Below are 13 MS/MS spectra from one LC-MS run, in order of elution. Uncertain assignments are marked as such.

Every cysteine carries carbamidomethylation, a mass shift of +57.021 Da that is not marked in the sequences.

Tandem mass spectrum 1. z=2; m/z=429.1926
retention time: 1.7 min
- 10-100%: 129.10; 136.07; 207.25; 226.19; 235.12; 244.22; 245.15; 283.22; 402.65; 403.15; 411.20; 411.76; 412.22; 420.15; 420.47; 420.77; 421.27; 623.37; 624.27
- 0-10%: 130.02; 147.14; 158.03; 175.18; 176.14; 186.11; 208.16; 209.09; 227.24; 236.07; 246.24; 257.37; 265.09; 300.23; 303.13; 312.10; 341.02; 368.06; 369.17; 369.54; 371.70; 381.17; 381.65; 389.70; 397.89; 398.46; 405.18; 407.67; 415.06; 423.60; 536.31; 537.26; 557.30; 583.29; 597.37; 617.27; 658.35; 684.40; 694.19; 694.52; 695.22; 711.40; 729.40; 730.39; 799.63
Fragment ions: y1 +K = 147.14, y4 +TCQ = 536.31, y5 +S = 623.37, b2 +YA = 235.12, b5 +STC = 583.29, b6 +Q = 711.40, y1-H2O = 129.10, b4-H2O = 405.18, a2 = 207.25, prec-H2O²⁺ = 420.15, y5 isotope = 624.27
Sequences that fit:
1. YASTCQK, fairly high
PTMs: only the fixed ones | Monoisotopic mass: 856.3749 Da | Mass error: -5.0 ppm | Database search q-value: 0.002 | Protein's organism: Prymnesium parvum | Observed mass: 856.371 Da

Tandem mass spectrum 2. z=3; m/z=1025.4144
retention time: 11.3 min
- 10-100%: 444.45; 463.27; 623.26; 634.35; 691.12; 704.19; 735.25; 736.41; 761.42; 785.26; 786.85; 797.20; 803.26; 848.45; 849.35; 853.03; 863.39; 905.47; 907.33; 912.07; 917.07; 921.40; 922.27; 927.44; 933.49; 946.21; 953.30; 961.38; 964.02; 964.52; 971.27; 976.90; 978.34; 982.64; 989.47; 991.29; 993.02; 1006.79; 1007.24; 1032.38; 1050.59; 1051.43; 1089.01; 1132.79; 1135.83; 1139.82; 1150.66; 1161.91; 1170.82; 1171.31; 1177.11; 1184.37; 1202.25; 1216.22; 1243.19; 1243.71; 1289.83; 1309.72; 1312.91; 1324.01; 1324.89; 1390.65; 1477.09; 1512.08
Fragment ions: no ion series assigned
Sequences that fit: none found
Observed mass: 3073.221 Da

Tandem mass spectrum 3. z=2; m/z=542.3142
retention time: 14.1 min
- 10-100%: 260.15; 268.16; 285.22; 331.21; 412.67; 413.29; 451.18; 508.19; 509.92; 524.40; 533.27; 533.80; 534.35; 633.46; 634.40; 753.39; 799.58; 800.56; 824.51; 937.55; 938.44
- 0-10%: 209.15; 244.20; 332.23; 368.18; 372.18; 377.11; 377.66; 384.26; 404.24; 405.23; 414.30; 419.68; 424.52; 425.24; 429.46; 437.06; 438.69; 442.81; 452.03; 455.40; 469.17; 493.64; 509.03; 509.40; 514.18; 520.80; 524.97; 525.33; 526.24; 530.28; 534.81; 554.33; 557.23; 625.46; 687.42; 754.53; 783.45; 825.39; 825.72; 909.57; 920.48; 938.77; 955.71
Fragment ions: y2 +LK = 260.15, y3 +A = 331.21, y5 +AQ = 530.28, y8 +PTA = 799.58, y9 +R = 955.71, b2 +QR = 285.22, b5 +PTA = 554.33, b6 +A = 625.46, b7 +Q = 753.39, b8 +A = 824.51, b9 +L = 937.55, b2-NH3 = 268.16, b9-NH3 = 920.48, a9 = 909.57, prec-H2O²⁺ = 533.80, b7 isotope = 754.53, y8 isotope = 800.56, b8 isotope = 825.39, b9 isotope = 938.44
Sequences that fit:
1. QRPTAAQALK, high
PTMs: none | Monoisotopic mass: 1082.6196 Da | Mass error: -5.3 ppm | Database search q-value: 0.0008 | Protein's organism: Prymnesium parvum | Observed mass: 1082.614 Da

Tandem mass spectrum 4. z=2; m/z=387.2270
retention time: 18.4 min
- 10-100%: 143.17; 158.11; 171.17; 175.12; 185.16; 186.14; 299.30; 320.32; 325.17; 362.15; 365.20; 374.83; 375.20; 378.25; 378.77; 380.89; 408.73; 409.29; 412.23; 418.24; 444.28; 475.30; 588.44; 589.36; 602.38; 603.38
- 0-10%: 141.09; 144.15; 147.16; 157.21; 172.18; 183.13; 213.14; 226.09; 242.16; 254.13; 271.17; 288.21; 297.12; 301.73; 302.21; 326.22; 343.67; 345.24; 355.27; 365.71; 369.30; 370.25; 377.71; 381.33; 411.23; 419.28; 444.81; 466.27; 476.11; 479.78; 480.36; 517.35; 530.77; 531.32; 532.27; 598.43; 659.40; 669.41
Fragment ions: y1 +K = 147.16, y3 +SQ = 362.15, y4 +I = 475.30, y5 +L = 588.44, y6 +A = 659.40, b2 +NA = 186.14, b3 +L = 299.30, b4 +I = 412.23, y3-NH3 = 345.24, a2 = 158.11, a3 = 271.17, prec-H2O²⁺ = 378.25, y4 isotope = 476.11, y5 isotope = 589.36
Sequences that fit:
1. NALISQK, medium
Observed mass: 772.439 Da

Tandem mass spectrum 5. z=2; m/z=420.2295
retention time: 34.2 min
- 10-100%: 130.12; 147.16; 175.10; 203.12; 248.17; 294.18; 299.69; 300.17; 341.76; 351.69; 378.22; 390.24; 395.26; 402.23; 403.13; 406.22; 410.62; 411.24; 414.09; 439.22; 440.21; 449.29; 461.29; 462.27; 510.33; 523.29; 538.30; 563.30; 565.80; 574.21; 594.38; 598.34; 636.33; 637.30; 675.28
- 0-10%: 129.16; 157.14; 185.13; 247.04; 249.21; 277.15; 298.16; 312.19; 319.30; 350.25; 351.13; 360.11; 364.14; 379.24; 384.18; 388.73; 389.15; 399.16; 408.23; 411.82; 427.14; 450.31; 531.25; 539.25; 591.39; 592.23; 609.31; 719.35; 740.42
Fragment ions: no ion series assigned
Sequences that fit: none found
Observed mass: 838.444 Da

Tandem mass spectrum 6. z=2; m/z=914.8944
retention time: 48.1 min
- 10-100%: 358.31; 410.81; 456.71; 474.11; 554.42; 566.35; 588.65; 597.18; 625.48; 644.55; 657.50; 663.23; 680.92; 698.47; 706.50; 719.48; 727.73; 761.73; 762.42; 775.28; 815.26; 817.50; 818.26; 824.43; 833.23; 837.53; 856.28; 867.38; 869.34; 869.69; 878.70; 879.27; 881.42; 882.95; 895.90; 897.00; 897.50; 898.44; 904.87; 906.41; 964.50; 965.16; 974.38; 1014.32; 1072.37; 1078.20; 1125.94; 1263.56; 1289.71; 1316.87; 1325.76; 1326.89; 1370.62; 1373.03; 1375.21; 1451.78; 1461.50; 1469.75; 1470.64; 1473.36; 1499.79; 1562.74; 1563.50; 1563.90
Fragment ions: y9 = 1014.32, y13 = 1461.50, y14 +T = 1562.74, b5 = 554.42, b7 +M[Oxidation]N = 815.26, b12 = 1370.62, b13 +V = 1469.75, b13 isotope = 1470.64
Sequences that fit:
1. HETADM[Oxidation]NTFSYGVANR, fairly high
PTMs: oxidation on M6 | Monoisotopic mass: 1827.7846 Da | Mass error: -5.7 ppm | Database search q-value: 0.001 | Protein's organism: Prymnesium parvum | Observed mass: 1827.774 Da

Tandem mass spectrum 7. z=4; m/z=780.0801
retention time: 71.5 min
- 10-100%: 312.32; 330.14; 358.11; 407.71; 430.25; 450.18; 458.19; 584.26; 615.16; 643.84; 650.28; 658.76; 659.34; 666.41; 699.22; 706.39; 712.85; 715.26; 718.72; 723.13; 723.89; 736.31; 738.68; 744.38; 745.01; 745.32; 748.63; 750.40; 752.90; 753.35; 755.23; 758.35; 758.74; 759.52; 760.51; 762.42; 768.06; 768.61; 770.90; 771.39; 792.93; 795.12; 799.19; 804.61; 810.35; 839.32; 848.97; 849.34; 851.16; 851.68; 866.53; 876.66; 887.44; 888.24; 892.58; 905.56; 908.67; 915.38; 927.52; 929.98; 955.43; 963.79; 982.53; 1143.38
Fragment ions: y6 = 715.26, y7²⁺ +V = 407.71, y13²⁺ = 792.93, y22³⁺ = 887.44, y24³⁺ +TQ = 963.79, b3 +DLT = 330.14, b4 +Q = 458.19, b8-NH3 = 915.38, y14²⁺ or y21³⁺ = 849.34
Sequences that fit:
1. DLTQDDEDDEDEIIEEHM[Oxidation]DVPAM[Oxidation]KPR, fairly high
PTMs: oxidation on M18 and oxidation on M23 | Monoisotopic mass: 3116.3074 Da | Mass error: -5.2 ppm | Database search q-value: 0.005 | Protein's organism: Prymnesium parvum | Observed mass: 3116.291 Da

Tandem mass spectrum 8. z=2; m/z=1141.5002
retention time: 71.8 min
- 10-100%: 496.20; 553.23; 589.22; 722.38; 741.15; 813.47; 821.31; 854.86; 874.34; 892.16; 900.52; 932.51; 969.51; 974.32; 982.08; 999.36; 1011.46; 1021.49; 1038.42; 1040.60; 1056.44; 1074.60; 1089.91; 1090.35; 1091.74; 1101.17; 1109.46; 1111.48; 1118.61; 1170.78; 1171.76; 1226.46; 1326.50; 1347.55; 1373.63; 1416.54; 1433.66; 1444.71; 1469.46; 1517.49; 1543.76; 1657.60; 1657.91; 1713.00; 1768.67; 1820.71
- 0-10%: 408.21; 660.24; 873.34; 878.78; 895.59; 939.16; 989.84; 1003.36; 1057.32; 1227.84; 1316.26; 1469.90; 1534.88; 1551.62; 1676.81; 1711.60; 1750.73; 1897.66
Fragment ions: y4 = 496.20, y5 +G = 553.23, y7 +PY = 813.47, y8 +S = 900.52, y10 +PN = 1111.48, y11 +D = 1226.46, y12 +M[Oxidation] = 1373.63, y14 +GL = 1543.76, y15 +N = 1657.91, y16 +Y = 1820.71, y18²⁺ +SA = 989.84, y19²⁺ +T = 1040.60, b10 = 1056.44, b14 = 1469.46, b7-NH3 = 722.38, b10-H2O = 1038.42, b16-H2O = 1711.60, b17-H2O = 1768.67, b10 isotope = 1057.32
Sequences that fit:
1. TTTSAYNGLM[Oxidation]DPNSPYGYGTR, high
PTMs: oxidation on M10 | Monoisotopic mass: 2280.9957 Da | Mass error: -4.3 ppm | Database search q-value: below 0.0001 | Protein's organism: Prymnesium parvum | Observed mass: 2280.986 Da

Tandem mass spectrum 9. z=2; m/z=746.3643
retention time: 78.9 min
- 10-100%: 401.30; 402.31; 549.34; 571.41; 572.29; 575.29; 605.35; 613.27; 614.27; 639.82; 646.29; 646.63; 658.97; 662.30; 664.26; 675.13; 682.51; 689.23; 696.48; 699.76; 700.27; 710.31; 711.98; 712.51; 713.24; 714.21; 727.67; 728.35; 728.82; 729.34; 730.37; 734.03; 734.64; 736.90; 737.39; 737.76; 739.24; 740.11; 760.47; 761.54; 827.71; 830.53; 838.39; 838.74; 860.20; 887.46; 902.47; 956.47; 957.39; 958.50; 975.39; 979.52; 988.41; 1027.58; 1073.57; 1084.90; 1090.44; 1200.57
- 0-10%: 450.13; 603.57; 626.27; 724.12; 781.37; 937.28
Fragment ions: y5 = 549.34, y8 +PAL = 830.53, y9 +G = 887.46, y10 +A = 958.50, y11 +D = 1073.57, b6 = 605.35, b11 = 1090.44, b7 or y6 = 662.30, prec-H2O²⁺ = 736.90
Sequences that fit:
1. SVMTDAGPALM[Oxidation]GIGR, high
PTMs: oxidation on M11 | Monoisotopic mass: 1490.7221 Da | Mass error: -5.4 ppm | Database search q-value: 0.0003 | Protein's organism: Prymnesium parvum | Observed mass: 1490.714 Da

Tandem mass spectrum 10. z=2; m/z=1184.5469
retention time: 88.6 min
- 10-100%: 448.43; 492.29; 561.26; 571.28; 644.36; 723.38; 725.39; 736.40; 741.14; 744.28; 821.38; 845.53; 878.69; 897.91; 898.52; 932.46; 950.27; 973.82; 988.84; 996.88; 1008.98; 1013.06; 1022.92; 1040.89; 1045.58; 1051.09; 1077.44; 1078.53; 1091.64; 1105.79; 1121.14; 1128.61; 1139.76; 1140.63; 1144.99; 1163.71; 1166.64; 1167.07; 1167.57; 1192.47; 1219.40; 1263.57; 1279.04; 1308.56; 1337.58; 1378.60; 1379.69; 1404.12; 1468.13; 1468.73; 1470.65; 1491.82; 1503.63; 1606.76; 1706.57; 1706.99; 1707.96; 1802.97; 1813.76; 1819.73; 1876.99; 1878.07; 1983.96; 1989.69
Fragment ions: y7 = 821.38, y9 +EQ = 1078.53, y10 +N = 1192.47, y11 +A = 1263.57, y12 +D = 1378.60, y13 +L = 1491.82, y15 +TN = 1706.99, y16 +I = 1819.73, y8-NH3 = 932.46, y16-NH3 = 1802.97, b7-H2O = 644.36, y4 or b5 = 492.29, y17 or b18 = 1876.99, y12 isotope = 1379.69, y15 isotope = 1707.96
Sequences that fit:
1. GFTDAGITNLDANEQTLDM[Oxidation]TPK, fairly high
PTMs: oxidation on M19 | Monoisotopic mass: 2367.0900 Da | Mass error: -4.5 ppm | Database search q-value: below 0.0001 | Protein's organism: Prymnesium parvum | Observed mass: 2367.079 Da

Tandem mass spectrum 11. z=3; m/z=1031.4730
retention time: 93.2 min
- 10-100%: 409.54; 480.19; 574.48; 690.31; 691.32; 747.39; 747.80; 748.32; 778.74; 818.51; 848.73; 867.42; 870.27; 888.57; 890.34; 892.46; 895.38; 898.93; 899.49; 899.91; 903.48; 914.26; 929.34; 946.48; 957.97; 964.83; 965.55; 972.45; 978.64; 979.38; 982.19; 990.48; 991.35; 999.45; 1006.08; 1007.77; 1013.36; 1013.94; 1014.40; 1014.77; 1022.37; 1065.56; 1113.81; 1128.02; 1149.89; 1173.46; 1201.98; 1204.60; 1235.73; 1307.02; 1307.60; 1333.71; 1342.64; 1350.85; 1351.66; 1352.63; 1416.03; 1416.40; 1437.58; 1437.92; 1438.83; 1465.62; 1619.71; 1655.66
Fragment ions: y4 = 480.19, y6 +PI = 690.31, y7 +G = 747.39, y8 +A = 818.51, y9 +C = 978.64, y10 +S = 1065.56, y12 +GL = 1235.73, y13 +D = 1350.85, y14 +S = 1437.92, y21²⁺ = 1113.81, y25³⁺ = 898.93, b8 = 867.42, b14²⁺ = 778.74, b15 +V = 1655.66, b17²⁺ +SD = 929.34, b18²⁺ +G = 957.97, b22²⁺ = 1173.46, b23²⁺ +G = 1201.98, b25²⁺ +PI = 1307.02, b26²⁺ +A = 1342.64, b27²⁺ +F = 1416.03, b9-H2O = 946.48, b26-H2O²⁺ or y13-NH3 = 1333.71, y6 isotope = 691.32, y13 isotope = 1351.66, y14 isotope = 1438.83
Sequences that fit:
1. ALVDIHAM[Oxidation]PCNSACVSDGLSCAGPIAFSR, fairly high
PTMs: oxidation on M8 | Monoisotopic mass: 3091.3984 Da | Mass error: -0.4 ppm | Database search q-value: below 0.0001 | Protein's organism: Prymnesium parvum | Observed mass: 3091.397 Da

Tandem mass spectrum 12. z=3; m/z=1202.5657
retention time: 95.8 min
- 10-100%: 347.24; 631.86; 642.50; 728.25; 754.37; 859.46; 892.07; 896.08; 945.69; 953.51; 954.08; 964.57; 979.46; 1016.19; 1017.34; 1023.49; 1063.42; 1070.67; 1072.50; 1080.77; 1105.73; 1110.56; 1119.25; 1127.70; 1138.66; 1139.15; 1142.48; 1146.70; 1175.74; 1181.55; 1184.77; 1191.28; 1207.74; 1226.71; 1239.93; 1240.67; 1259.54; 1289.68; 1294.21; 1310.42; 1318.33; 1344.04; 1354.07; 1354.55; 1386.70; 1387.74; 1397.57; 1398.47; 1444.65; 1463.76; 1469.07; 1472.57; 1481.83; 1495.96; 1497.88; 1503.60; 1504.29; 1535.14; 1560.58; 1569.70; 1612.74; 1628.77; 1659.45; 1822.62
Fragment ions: y6 = 642.50, y13 = 1386.70, y20²⁺ = 1072.50, y23²⁺ +STM[Oxidation] = 1239.93, y24²⁺ +V = 1289.68, y25²⁺ +G = 1318.33, y26²⁺ +A = 1354.07, y28³⁺ +QT = 979.46, y29²⁺ +A = 1503.60, y30²⁺ +M = 1569.70, b12 = 1127.70, b10-H2O = 953.51, b15-H2O = 1444.65, b22²⁺ or b12-NH3 = 1110.56, y13 isotope = 1387.74
Sequences that fit:
1. IGANLMAQTAGVSTM[Oxidation]PWNGDGMTATLDKDGNVPQK, fairly high
PTMs: oxidation on M15 | Monoisotopic mass: 3604.6960 Da | Mass error: -5.7 ppm | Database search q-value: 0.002 | Protein's organism: Prymnesium parvum | Observed mass: 3604.675 Da

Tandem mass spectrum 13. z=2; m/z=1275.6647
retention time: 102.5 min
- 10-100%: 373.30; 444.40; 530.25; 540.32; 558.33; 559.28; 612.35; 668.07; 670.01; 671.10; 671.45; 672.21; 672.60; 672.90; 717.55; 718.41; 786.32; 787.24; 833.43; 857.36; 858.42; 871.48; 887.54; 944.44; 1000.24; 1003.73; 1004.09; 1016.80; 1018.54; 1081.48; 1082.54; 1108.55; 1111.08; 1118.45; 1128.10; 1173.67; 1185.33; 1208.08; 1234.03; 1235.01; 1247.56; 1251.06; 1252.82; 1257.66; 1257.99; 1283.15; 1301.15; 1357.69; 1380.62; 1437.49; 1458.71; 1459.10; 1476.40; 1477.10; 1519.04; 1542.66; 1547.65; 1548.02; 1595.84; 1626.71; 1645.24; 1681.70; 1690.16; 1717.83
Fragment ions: y5 = 530.25, y10 = 1003.73, y11 +D = 1118.45, y14 +PEN = 1458.71, y15 +H = 1595.84, y23²⁺ = 1173.67, y24²⁺ +F = 1247.56, b7 = 672.21, b15 = 1547.65, b16-H2O = 1626.71
Sequences that fit:
1. GFGVPTLIAVHPENDPYGVGLAQAK, fairly high
PTMs: none | Monoisotopic mass: 2549.3278 Da | Mass error: -5.1 ppm | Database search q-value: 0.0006 | Protein's organism: Prymnesium parvum | Observed mass: 2549.315 Da

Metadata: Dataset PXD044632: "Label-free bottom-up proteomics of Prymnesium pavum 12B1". The sample was sourced from Prymnesium parvum. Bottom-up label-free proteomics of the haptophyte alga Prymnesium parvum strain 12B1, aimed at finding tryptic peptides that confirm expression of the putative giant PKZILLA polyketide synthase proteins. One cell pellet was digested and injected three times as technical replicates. The sample: strain: 12B1; material: lyophilized cell pellet; extract: tryptic peptides (urea/SDS lysate). Protease: trypsin. MS2 spectra: CID, acquired on Orbitrap Fusion. MS2 resolution: low (0.5 m/z tolerance).